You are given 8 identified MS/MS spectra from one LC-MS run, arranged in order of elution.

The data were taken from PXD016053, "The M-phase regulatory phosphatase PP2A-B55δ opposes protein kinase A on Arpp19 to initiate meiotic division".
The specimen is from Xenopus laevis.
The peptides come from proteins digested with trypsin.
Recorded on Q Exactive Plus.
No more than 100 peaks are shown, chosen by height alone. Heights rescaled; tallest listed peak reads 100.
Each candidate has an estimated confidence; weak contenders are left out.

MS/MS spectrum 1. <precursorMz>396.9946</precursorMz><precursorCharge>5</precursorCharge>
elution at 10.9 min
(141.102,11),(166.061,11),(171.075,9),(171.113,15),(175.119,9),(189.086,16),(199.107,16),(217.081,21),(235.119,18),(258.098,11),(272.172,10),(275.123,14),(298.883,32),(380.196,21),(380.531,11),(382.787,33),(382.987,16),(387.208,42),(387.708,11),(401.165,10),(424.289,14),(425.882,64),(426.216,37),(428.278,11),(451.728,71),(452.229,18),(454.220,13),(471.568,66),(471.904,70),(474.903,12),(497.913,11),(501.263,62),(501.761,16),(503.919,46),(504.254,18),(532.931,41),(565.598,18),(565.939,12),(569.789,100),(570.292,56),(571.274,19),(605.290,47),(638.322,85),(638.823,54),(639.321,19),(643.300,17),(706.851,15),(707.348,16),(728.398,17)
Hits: {"APTDSPHHHVELCERPR": "firm, 99%"}
Peak assignments: 175.119 (y1), 272.172 (y2), 387.208 (y6++), 451.728 (y7++), 501.263 (y8++), 569.789 (y9++), 380.196 (y9+++), 638.322 (y10++), 425.882 (y10+++), 706.851 (y11++), 471.568 (y11+++), 503.919 (y12+++), 532.931 (y13+++), 571.274 (y14+++), 382.787 (y16^5), 643.300 (y5-NH3), 141.102 (a2), 171.113 (int. PT-CO), 189.086 (int. TD-CO), 199.107 (int. PT), 217.081 (int. TD), 235.119 (int. PH), 275.123 (int. HH), 401.165 (int. PTDS), 380.531 (y9+++ M+1), 382.987 (y16^5 M+1), 387.708 (y6++ M+1), 426.216 (y10+++ M+1), 452.229 (y7++ M+1), 471.904 (y11+++ M+1), 501.761 (y8++ M+1), 504.254 (y12+++ M+1), 570.292 (y9++ M+1), 638.823 (y10++ M+1), 639.321 (y10++ M+2), 707.348 (y11++ M+1)

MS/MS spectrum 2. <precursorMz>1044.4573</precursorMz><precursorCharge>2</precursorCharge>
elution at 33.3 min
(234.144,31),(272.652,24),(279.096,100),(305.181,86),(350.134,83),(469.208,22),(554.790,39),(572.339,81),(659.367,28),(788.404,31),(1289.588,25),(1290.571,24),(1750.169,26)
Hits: {"YDAFGGSTDEEQESPAVASK": "good, 90%"}
Peak assignments: 234.144 (y2), 305.181 (y3), 572.339 (y6), 659.367 (y7), 788.404 (y8), 1289.588 (y12), 279.096 (b2), 350.134 (b3)

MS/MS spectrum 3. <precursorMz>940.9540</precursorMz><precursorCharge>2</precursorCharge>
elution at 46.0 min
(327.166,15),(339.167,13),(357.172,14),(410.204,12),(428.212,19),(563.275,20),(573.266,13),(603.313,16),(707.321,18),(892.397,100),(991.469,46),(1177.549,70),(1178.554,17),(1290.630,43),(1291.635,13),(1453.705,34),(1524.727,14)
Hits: {"TPSAAYLWVGQGSTDAEK": "good, 90%"}
Peak assignments: 563.275 (y5), 707.321 (y7), 892.397 (y9), 991.469 (y10), 1177.549 (y11), 1290.630 (y12), 1453.705 (y13), 1524.727 (y14), 357.172 (b4), 428.212 (b5), 339.167 (b4-H2O), 410.204 (b5-H2O), 573.266 (b6-H2O), 327.166 (int. PSAA), 603.313 (int. PSAAYL), 1178.554 (y11 M+1), 1291.635 (y12 M+1)

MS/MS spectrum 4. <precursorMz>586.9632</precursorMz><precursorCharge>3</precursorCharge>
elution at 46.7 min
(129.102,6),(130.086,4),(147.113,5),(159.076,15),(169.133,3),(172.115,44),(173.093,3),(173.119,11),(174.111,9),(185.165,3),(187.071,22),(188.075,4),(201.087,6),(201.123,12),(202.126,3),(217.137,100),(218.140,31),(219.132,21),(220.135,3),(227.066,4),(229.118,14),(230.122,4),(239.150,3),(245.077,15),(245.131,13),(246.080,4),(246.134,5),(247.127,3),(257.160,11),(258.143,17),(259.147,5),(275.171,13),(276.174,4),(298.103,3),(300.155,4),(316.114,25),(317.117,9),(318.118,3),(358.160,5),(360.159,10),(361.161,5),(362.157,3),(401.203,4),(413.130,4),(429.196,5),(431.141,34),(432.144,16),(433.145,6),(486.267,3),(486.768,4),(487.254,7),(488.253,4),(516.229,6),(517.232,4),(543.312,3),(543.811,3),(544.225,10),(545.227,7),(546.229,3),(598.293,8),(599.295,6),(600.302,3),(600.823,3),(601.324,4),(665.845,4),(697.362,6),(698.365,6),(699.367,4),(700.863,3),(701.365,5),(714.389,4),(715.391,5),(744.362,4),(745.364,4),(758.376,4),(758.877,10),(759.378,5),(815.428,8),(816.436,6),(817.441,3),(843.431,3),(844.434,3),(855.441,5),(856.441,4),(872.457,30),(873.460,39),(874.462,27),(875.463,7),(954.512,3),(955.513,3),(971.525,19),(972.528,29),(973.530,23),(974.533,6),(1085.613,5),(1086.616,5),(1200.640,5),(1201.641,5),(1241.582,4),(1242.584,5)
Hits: {"MLDAEDIVGTARPDQK": "firm, 99%"}
Peak assignments: 147.113 (y1), 275.171 (y2), 487.254 (y4), 714.389 (y6), 815.428 (y7), 872.457 (y8), 971.525 (y9), 486.267 (y9++), 245.131 (b2), 360.159 (b3), 129.102 (y1-H2O), 130.086 (y1-NH3), 257.160 (y2-H2O), 258.143 (y2-NH3), 697.362 (y6-NH3), 217.137 (a2), 298.103 (int. DAE-H2O), 300.155 (int. LDA), 316.114 (int. DAE), 358.160 (int. EDI), 429.196 (int. LDAE), 431.141 (int. DAED), 218.140 (a2 M+1), 246.134 (b2 M+1), 259.147 (y2-NH3 M+1), 276.174 (y2 M+1), 317.117 (int. DAE M+1), 318.118 (int. DAE M+2), 361.161 (b3 M+1), 432.144 (int. DAED M+1), 433.145 (int. DAED M+2), 488.253 (y4 M+1), 816.436 (y7 M+1), 817.441 (y7 M+2)

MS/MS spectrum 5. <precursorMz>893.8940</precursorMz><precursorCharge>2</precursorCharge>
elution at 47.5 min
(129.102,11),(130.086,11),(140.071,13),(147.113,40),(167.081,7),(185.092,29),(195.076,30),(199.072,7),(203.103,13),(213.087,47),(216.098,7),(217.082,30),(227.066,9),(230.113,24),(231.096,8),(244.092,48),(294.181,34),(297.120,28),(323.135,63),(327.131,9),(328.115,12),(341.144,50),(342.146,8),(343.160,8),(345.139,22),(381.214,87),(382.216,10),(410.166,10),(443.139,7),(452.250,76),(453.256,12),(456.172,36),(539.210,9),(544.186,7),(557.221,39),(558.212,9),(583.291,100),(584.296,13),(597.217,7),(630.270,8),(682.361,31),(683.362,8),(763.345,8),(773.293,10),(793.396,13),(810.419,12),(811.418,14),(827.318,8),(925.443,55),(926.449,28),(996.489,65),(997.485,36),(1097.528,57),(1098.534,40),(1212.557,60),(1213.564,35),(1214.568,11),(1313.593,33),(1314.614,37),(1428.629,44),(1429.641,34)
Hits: {"ETQDTDTADQVMASFK": "firm, 99%"}
Peak assignments: 147.113 (y1), 294.181 (y2), 381.214 (y3), 452.250 (y4), 583.291 (y5), 682.361 (y6), 810.419 (y7), 925.443 (y8), 996.489 (y9), 1097.528 (y10), 1212.557 (y11), 1313.593 (y12), 1428.629 (y13), 231.096 (b2), 129.102 (y1-H2O), 130.086 (y1-NH3), 793.396 (y7-NH3), 213.087 (b2-H2O), 341.144 (b3-H2O), 456.172 (b4-H2O), 557.221 (b5-H2O), 773.293 (b7-H2O), 203.103 (a2), 199.072 (int. DT-H2O), 216.098 (int. QD-CO), 217.082 (int. DT), 230.113 (int. TQ), 244.092 (int. QD), 327.131 (int. TQD-H2O), 343.160 (int. DQV), 345.139 (int. TQD), 342.146 (b3-H2O M+1), 382.216 (y3 M+1), 453.256 (y4 M+1), 584.296 (y5 M+1), 683.362 (y6 M+1), 926.449 (y8 M+1), 997.485 (y9 M+1), 1098.534 (y10 M+1), 1213.564 (y11 M+1), 1214.568 (y11 M+2), 1429.641 (y13 M+1)

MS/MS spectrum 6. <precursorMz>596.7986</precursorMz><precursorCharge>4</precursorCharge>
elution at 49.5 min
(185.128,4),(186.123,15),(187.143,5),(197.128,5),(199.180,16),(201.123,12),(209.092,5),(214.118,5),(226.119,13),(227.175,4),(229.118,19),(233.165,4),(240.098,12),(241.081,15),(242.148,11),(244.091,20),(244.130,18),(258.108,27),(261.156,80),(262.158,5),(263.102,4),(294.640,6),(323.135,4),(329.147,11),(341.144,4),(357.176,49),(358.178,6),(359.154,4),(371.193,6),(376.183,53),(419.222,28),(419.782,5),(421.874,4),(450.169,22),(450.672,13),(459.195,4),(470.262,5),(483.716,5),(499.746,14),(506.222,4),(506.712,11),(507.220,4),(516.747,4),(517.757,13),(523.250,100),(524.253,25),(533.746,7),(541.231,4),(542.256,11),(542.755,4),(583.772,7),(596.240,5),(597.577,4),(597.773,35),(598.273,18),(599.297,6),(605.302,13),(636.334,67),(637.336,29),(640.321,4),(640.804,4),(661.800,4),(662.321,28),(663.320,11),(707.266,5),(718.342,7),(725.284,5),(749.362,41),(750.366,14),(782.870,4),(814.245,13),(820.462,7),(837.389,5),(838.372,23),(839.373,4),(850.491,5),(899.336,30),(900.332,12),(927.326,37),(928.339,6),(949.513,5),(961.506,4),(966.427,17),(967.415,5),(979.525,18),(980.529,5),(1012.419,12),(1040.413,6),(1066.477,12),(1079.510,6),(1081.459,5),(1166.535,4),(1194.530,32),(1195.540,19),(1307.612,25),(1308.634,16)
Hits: {"IDQLESDHQQIQEALIFDNK": "firm, 99%"}
Peak assignments: 261.156 (y2), 376.183 (y3), 523.250 (y4), 636.334 (y5), 820.462 (y7), 949.513 (y8), 229.118 (b2), 357.176 (b3), 470.262 (b4), 599.297 (b5), 1066.477 (b9), 533.746 (b9++), 1194.530 (b10), 1307.612 (b11), 718.342 (b12++), 782.870 (b13++), 244.130 (y2-NH3), 359.154 (y3-NH3), 506.222 (y4-NH3), 201.123 (a2), 1166.535 (a10), 185.128 (int. AL), 199.180 (int. LI-CO), 227.175 (int. LI), 240.098 (int. QE-H2O), 242.148 (int. QL), 244.091 (int. DQ), 258.108 (int. QE), 263.102 (int. FD), 329.147 (int. QEA), 371.193 (int. QLE), 262.158 (y2 M+1), 358.178 (b3 M+1), 524.253 (y4 M+1), 637.336 (y5 M+1), 1195.540 (b10 M+1)

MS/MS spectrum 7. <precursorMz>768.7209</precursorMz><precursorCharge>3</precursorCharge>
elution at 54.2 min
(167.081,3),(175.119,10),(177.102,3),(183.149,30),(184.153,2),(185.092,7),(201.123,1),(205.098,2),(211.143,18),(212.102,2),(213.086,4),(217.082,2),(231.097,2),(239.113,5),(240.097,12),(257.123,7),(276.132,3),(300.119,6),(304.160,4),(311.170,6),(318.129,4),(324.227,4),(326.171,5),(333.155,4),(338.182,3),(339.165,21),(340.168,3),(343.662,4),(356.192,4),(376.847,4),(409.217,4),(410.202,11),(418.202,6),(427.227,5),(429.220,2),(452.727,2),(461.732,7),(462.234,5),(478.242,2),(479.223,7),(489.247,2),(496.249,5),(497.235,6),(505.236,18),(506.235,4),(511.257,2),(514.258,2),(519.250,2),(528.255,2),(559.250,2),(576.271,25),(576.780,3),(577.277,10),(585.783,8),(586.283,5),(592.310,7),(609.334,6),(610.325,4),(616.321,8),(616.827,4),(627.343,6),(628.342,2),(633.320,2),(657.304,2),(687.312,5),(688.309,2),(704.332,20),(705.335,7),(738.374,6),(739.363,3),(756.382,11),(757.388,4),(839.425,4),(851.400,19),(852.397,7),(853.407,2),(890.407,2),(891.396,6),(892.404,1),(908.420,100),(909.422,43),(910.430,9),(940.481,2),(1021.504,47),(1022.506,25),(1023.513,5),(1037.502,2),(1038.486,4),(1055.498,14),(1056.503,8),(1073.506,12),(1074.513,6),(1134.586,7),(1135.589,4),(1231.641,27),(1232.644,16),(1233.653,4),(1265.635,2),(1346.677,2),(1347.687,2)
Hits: {"QQVASLETTDPILGFQASNER": "firm, 99%"}
Peak assignments: 175.119 (y1), 304.160 (y2), 418.202 (y3), 505.236 (y4), 576.271 (y5), 704.332 (y6), 851.400 (y7), 908.420 (y8), 1021.504 (y9), 511.257 (y9++), 1134.586 (y10), 1231.641 (y11), 616.321 (y11++), 1346.677 (y12), 257.123 (b2), 356.192 (b3), 427.227 (b4), 514.258 (b5), 627.343 (b6), 756.382 (b7), 1073.506 (b10), 559.250 (y5-NH3), 687.312 (y6-NH3), 343.662 (y6-H2O++), 890.407 (y8-H2O), 891.396 (y8-NH3), 239.113 (b2-H2O), 240.097 (b2-NH3), 338.182 (b3-H2O), 339.165 (b3-NH3), 409.217 (b4-H2O), 410.202 (b4-NH3), 496.249 (b5-H2O), 497.235 (b5-NH3), 609.334 (b6-H2O), 610.325 (b6-NH3), 738.374 (b7-H2O), 739.363 (b7-NH3), 839.425 (b8-H2O), 940.481 (b9-H2O), 1055.498 (b10-H2O), 1265.635 (b12-H2O), 177.102 (int. GF-CO), 183.149 (int. PI-CO), 185.092 (int. DP-CO), 201.123 (int. SL), 205.098 (int. GF), 211.143 (int. PI), 213.086 (int. DP), 217.082 (int. TD), 231.097 (int. ET), 276.132 (int. FQ), 300.119 (int. TTD-H2O), 318.129 (int. TTD), 324.227 (int. PIL), 326.171 (int. DPI), 333.155 (int. GFQ), 184.153 (int. PI-CO M+1), 340.168 (b3-NH3 M+1), 506.235 (y4 M+1), 577.277 (y5 M+1), 616.827 (y11++ M+1), 628.342 (b6 M+1), 688.309 (y6-NH3 M+1), 705.335 (y6 M+1), 757.388 (b7 M+1), 852.397 (y7 M+1), 853.407 (y7 M+2), 892.404 (y8-NH3 M+1), 909.422 (y8 M+1), 910.430 (y8 M+2), 1022.506 (y9 M+1), 1023.513 (y9 M+2), 1056.503 (b10-H2O M+1), 1074.513 (b10 M+1), 1135.589 (y10 M+1), 1232.644 (y11 M+1), 1233.653 (y11 M+2), 1347.687 (y12 M+1)

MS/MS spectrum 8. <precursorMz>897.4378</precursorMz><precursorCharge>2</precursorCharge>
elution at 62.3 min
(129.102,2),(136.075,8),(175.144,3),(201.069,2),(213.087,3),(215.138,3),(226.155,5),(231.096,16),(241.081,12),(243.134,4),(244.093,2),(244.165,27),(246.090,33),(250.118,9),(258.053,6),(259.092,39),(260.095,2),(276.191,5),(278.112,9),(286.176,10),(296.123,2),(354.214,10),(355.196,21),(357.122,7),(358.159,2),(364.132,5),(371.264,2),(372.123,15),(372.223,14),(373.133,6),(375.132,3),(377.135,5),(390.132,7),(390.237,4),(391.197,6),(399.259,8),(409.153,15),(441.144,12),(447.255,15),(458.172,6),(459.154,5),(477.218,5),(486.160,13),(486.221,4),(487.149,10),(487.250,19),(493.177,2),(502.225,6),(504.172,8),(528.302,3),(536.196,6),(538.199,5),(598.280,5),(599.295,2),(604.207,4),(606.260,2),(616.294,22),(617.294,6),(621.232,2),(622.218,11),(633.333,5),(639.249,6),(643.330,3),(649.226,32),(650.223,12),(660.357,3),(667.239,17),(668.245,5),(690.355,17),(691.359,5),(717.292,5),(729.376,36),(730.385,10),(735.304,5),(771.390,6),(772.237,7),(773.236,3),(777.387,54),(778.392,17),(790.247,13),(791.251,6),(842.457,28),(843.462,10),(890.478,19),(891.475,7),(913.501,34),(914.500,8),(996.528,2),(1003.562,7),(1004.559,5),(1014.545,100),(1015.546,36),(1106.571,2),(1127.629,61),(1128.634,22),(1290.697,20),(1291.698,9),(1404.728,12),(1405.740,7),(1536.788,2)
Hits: {"EEMNYITAIIEDQPK": "firm, 99%"}
Peak assignments: 244.165 (y2), 372.223 (y3), 487.250 (y4), 616.294 (y5), 729.376 (y6), 842.457 (y7), 913.501 (y8), 1014.545 (y9), 1127.629 (y10), 1290.697 (y11), 1404.728 (y12), 259.092 (b2), 390.132 (b3), 504.172 (b4), 667.239 (b5), 129.102 (y1-H2O), 226.155 (y2-H2O), 354.214 (y3-H2O), 355.196 (y3-NH3), 598.280 (y5-H2O), 996.528 (y9-H2O), 241.081 (b2-H2O), 372.123 (b3-H2O), 486.160 (b4-H2O), 487.149 (b4-NH3), 649.226 (b5-H2O), 231.096 (a2), 215.138 (int. IT), 243.134 (int. IE), 244.093 (int. DQ), 246.090 (int. MN), 250.118 (int. NY-CO), 278.112 (int. NY), 286.176 (int. ITA), 357.122 (int. EMN-H2O), 358.159 (int. IED), 373.133 (int. EDQ), 375.132 (int. EMN), 391.197 (int. NYI), 399.259 (int. ITAI), 409.153 (int. MNY), 486.221 (int. IEDQ), 538.199 (int. EMNY), 136.075 (Imm-Y), 260.095 (b2 M+1), 617.294 (y5 M+1), 650.223 (b5-H2O M+1), 668.245 (b5 M+1), 730.385 (y6 M+1), 843.462 (y7 M+1), 914.500 (y8 M+1), 1015.546 (y9 M+1), 1128.634 (y10 M+1), 1291.698 (y11 M+1), 1405.740 (y12 M+1)